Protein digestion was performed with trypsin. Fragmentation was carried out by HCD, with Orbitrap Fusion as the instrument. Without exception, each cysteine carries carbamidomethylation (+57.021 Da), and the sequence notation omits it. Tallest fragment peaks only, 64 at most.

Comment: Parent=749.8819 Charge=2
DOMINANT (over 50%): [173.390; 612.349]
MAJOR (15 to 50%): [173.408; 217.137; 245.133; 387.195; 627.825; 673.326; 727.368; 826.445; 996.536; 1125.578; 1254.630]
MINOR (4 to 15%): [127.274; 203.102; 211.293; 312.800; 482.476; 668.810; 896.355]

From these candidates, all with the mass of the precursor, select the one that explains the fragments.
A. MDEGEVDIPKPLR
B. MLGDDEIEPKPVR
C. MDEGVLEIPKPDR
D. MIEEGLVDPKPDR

D

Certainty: confident
Assigned peaks: 387.195 y3 +PDR, 612.349 y5 +PK, 727.368 y6 +D, 826.445 y7 +V, 996.536 y9 +GL, 1125.578 y10 +E, 1254.630 y11 +E, 627.825 y11(2+), 245.133 b2 +MI, 673.326 b6, 217.137 a2